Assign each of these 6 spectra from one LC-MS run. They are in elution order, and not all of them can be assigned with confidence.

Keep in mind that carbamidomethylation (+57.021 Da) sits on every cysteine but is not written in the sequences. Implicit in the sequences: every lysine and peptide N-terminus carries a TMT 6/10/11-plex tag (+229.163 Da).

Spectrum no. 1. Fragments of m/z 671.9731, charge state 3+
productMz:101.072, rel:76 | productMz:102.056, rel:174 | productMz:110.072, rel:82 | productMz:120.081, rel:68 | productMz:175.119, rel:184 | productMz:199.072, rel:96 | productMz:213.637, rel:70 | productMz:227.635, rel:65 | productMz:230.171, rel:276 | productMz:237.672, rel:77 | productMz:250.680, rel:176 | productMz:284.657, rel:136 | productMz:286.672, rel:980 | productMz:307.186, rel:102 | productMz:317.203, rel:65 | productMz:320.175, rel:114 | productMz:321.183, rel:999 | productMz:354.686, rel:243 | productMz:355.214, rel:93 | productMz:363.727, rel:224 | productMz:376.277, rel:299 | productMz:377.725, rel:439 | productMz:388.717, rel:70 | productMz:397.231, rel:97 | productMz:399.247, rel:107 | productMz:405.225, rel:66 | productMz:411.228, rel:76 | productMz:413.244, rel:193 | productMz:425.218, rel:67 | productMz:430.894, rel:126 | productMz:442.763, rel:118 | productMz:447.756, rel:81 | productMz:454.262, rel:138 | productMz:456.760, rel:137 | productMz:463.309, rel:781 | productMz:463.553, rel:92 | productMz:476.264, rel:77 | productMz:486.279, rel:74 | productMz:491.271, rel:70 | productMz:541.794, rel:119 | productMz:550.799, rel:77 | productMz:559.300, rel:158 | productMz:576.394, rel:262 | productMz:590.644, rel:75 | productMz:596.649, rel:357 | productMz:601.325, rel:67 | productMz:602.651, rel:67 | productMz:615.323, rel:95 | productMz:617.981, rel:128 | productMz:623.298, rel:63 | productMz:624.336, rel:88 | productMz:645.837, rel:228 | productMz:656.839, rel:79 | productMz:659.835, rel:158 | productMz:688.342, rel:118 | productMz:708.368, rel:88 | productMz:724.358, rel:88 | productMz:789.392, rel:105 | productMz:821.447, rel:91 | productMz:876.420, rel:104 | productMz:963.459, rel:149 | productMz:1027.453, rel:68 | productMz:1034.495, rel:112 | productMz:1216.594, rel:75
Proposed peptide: RADS[+79.9663]LASSTEM[+15.9949]AM[+15.9949]FR [99%]
Matched intensity: 38%
Protein match: Leucine-rich repeat-containing protein 7 (Lrrc7, Q80TE7)
Protein positions: 1115-1129
Ions assigned: 102.06: immonium E; 120.08: immonium F; 175.12: y1+; 230.17: whole tag; 286.67: b3++; 321.18: b4-H3PO4++; 377.73: b5-H3PO4++; 405.23: y3-CH4SO+; 413.24: b6-H3PO4++; 456.76: b7-H3PO4++; 476.26: y4-CH4SO+; 550.80: b9-H3PO4++; 615.32: b10-H3PO4++; 623.30: y5-CH4SO+; 724.36: b12-H3PO4++; 1027.45: y9-CH4SO+

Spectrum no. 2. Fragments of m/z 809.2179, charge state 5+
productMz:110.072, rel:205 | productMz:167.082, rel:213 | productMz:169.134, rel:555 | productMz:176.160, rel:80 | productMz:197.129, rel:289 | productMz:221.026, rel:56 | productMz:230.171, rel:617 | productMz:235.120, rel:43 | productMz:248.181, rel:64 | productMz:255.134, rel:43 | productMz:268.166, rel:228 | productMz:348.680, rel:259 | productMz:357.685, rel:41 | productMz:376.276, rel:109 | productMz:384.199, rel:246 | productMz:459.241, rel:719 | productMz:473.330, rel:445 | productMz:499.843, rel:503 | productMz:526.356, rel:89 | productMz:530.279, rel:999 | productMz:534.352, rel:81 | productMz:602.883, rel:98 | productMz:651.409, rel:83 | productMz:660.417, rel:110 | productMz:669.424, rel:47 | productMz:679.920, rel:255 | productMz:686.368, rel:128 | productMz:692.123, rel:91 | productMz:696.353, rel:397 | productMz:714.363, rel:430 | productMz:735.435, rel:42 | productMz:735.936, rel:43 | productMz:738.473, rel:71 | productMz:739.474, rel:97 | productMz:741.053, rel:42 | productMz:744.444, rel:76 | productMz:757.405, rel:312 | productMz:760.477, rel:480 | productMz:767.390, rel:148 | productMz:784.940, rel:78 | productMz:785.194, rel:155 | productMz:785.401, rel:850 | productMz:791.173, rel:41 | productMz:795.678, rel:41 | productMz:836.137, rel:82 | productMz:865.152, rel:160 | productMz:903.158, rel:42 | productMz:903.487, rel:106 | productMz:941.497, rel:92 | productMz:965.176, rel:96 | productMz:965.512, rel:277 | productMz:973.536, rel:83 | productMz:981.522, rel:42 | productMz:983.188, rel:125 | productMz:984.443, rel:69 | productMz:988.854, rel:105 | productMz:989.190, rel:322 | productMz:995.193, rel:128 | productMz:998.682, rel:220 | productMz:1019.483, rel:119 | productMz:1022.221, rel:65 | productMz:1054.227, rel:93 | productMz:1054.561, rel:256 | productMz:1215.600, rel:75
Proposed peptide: GGDAPSAPVAADDSSKNGCQLEGPHS[+79.9663]PAKPK [99%]
Matched intensity: 64%
Protein match: Testis-specific Y-encoded-like protein 4 (Tspyl4, Q8VD63)
Protein positions: 91-121
Ions assigned: 110.07: immonium H; 169.13: int. PV-CO; 197.13: int. PV; 230.17: whole tag; 235.12: int. PH; 268.17: int. APV; 376.28: y1+; 459.24: b3+; 473.33: y2+; 499.84: y5++; 526.36: int. PAK; 530.28: b4+; 534.35: y6-H3PO4++; 602.88: y7-H3PO4++; 651.41: y8-H3PO4++; 679.92: y9-H3PO4++; 686.37: a6+; 696.35: b6-H2O+; 714.36: b6+; 744.44: y10-H3PO4++; 757.41: a7+; 767.39: b7-H2O+; 785.40: b7+; 973.54: y14-H3PO4++; 981.52: b9+; 998.68: y5+

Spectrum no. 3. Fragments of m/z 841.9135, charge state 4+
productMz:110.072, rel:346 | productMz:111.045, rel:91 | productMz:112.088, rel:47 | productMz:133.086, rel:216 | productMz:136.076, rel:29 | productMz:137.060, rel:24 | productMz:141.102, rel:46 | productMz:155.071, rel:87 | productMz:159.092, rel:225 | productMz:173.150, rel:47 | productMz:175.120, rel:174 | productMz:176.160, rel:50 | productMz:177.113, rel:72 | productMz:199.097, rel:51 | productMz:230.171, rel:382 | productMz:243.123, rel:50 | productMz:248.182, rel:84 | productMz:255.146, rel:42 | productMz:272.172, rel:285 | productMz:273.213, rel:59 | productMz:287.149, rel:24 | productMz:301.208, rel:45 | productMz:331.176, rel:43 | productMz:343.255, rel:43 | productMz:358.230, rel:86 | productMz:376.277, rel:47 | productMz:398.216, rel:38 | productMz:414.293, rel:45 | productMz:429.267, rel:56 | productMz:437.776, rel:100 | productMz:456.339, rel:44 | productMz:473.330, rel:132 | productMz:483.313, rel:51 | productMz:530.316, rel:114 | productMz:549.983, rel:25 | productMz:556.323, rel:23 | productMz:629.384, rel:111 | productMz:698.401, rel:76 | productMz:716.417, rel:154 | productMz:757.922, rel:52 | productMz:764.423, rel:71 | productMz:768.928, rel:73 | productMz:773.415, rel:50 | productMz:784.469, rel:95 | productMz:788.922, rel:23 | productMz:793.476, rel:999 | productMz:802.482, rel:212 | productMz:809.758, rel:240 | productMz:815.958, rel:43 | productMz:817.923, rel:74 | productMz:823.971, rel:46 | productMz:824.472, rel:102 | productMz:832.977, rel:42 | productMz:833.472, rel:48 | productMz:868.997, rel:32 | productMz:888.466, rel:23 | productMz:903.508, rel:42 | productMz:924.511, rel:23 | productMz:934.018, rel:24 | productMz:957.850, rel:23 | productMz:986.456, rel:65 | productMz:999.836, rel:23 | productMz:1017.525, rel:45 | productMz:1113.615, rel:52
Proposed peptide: QATVSWDSGGSDEAPPKPSRPGYPS[+79.9663]PR [55%]; or QATVSWDS[+79.9663]GGSDEAPPKPSRPGYPSPR [10%]; or QATVSWDSGGS[+79.9663]DEAPPKPSRPGYPSPR [10%]; or QATVSWDSGGSDEAPPKPS[+79.9663]RPGYPSPR [5%]
The fragments leave the site open.
Protein match: Focal adhesion kinase 1 (Ptk2, P34152)
Protein positions: 698-724
Ions assigned for the first candidate: 112.09: immonium R-NH3; 136.08: immonium Y; 159.09: immonium W; 175.12: y1+; 230.17: whole tag; 255.15: y2-NH3+; 272.17: y2+; 358.23: b1+; 398.22: int. SRPG; 429.27: b2+; 530.32: b3+; 629.38: b4+; 698.40: b5-H2O+; 716.42: b5+; 823.97: y13-H3PO4++; 1017.53: b7+

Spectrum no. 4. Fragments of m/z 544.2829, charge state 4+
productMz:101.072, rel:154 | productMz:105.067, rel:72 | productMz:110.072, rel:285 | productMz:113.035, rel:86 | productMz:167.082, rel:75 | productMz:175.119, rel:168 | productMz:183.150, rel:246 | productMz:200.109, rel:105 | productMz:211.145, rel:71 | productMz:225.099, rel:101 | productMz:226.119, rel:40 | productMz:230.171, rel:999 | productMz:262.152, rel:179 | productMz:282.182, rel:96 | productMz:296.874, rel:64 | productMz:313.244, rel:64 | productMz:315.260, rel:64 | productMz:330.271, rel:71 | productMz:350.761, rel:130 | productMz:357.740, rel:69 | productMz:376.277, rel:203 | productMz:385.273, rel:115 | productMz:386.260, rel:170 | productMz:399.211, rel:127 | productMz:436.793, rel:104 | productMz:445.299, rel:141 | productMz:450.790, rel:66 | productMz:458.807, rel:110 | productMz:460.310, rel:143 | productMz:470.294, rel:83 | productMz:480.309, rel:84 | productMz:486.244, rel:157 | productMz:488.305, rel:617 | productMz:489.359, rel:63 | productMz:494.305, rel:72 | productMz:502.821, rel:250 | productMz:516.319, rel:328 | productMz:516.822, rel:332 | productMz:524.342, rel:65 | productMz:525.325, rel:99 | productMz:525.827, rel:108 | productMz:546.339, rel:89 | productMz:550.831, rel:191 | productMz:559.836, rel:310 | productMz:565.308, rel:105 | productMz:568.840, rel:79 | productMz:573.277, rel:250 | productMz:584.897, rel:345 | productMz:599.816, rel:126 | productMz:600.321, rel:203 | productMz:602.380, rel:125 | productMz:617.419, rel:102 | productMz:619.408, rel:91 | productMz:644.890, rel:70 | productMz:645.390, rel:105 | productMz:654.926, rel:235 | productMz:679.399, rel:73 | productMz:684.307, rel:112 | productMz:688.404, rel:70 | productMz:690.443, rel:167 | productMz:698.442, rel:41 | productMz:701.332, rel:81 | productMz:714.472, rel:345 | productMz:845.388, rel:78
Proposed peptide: IKS[+79.9663]FDSLGSQSSHSR [98%]
Matched intensity: 46%
Protein match: Rho guanine nucleotide exchange factor 7 (Arhgef7, Q9ES28)
Protein positions: 130-144
Ions assigned: 101.07: immonium Q; 110.07: immonium H; 175.12: y1+; 200.11: y3++; 230.17: whole tag; 262.15: y2+; 315.26: a1+; 350.76: b2++; 385.27: b3-H3PO4++; 399.21: y3+; 458.81: b4-H3PO4++; 486.24: y4+; 516.32: b5-H3PO4++; 516.82: b5-H3PO4++ M+1; 559.84: b6-H3PO4++; 565.31: b5++; 573.28: y5+; 599.82: b6-H2O++; 644.89: b8-H3PO4++; 645.39: b8-H3PO4++ M+1; 684.31: y6-NH3+; 688.40: b9-H3PO4++; 701.33: y6+; 845.39: y8+

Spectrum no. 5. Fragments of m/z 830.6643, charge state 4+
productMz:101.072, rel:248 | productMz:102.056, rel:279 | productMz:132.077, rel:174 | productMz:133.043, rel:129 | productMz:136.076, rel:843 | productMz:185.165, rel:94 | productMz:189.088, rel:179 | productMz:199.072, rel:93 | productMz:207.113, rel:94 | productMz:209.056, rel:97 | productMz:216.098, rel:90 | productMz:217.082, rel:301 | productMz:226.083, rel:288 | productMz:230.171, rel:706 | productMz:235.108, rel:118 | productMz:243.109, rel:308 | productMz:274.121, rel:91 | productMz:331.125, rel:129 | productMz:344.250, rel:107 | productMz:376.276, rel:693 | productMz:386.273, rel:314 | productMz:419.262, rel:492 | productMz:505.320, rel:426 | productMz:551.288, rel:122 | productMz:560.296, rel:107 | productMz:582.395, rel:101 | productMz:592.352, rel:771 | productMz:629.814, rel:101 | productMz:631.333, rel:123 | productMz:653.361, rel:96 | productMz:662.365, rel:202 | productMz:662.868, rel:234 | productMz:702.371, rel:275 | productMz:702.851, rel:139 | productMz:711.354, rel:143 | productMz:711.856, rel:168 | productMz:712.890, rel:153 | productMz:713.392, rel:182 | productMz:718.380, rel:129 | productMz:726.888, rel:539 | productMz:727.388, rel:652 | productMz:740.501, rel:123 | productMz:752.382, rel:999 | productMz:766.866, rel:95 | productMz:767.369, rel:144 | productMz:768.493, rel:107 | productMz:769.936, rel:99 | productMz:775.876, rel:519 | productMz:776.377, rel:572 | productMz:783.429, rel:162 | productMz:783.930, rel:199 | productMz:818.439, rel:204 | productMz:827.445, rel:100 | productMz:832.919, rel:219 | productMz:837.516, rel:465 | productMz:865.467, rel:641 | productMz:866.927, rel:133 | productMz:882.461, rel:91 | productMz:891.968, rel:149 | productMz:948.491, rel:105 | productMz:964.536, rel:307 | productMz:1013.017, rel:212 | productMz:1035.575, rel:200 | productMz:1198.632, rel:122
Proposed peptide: RPVSVS[+79.9663]PSSSQEISENQYAVICSEK [98%]
Matched intensity: 82%
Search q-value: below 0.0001
Protein match: Syntaxin-binding protein 5 (Stxbp5, Q8K400)
Protein positions: 898-922
Ions assigned: 101.07: immonium Q; 102.06: immonium E; 133.04: immonium C(cam); 136.08: immonium Y; 189.09: int. SE-CO; 199.07: int. SE-H2O; 207.11: int. YA-CO; 216.10: int. SQ; 217.08: int. SE; 230.17: whole tag; 235.11: int. YA; 243.11: int. NQ; 274.12: int. IC; 331.13: int. SEN; 376.28: y1+; 386.27: b1+; 419.26: b6-H3PO4++; 505.32: y2+; 551.29: b8-H2O++; 560.30: b8++; 582.40: b3+; 592.35: y3+; 662.37: b11-H3PO4++; 662.87: b11-H3PO4++ M+1; 711.35: b11++; 711.86: b11++ M+1; 726.89: b12-H3PO4++; 727.39: b12-H3PO4++ M+1; 740.50: a5+; 752.38: y4+; 766.87: b12-H2O++; 767.37: b12-NH3++; 768.49: b5+; 775.88: b12++; 776.38: b12++ M+1; 783.43: b13-H3PO4++; 783.93: b13-H3PO4++ M+1; 837.52: b6-H3PO4+; 865.47: y5+; 866.93: b14-H2O++; 948.49: b16-H3PO4++; 964.54: y6+; 1035.58: y7+; 1198.63: y8+

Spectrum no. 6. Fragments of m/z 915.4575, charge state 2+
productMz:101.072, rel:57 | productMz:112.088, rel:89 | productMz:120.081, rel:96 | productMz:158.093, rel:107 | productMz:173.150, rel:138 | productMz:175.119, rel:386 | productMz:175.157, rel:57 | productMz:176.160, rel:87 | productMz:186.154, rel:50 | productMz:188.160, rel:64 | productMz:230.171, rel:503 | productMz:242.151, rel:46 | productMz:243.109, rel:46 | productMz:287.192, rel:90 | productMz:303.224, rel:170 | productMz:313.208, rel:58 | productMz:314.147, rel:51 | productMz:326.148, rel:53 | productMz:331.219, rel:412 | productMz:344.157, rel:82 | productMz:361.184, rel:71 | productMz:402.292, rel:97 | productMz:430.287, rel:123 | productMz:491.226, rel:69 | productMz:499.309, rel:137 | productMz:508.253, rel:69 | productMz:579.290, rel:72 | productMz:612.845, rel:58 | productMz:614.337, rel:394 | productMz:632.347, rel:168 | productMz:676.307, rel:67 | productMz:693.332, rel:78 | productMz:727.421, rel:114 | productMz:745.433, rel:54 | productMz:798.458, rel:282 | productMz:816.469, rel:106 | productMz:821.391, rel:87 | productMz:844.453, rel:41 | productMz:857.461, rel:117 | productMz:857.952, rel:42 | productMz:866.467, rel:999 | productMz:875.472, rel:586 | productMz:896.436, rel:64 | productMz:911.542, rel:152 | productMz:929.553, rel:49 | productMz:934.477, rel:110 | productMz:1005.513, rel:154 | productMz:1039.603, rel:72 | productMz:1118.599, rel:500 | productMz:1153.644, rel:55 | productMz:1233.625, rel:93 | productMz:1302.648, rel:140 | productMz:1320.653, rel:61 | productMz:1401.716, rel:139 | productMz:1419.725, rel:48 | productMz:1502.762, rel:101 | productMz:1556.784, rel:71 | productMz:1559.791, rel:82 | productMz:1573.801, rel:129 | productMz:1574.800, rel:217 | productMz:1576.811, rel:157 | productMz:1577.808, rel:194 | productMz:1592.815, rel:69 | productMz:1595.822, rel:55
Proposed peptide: TVS[+79.9663]DLALQNAFGER [99%]
Matched intensity: 67%
Protein match: Prickle-like protein 2 (Prickle2, Q80Y24)
Protein positions: 752-765
Ions assigned: 101.07: immonium Q; 112.09: immonium R-NH3; 120.08: immonium F; 158.09: y1-NH3+; 175.12: y1+; 230.17: whole tag; 242.15: int. LQ; 243.11: int. QN; 303.22: a1+; 314.15: int. QNA; 331.22: b1+; 344.16: y3-NH3+; 361.18: y3+; 402.29: a2+; 430.29: b2+; 491.23: y4-NH3+; 499.31: b3-H3PO4+; 508.25: y4+; 579.29: y5+; 614.34: b4-H3PO4+; 676.31: y6-NH3+; 693.33: y6+; 727.42: b5-H3PO4+; 798.46: b6-H3PO4+; 821.39: y7+; 866.47: prec-H3PO4++; 896.44: b6+; 911.54: b7-H3PO4+; 934.48: y8+; 1005.51: y9+; 1039.60: b8-H3PO4+; 1118.60: y10+; 1153.64: b9-H3PO4+; 1233.63: y11+; 1302.65: y12-H3PO4+; 1401.72: y13-H3PO4+

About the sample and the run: Sampled organism(s): Mus musculus. The sample: method: TMT labelled, phosphopeptide enrichment, LC-MS/MS. Protease used: trypsin. Fragmentation technique: HCD.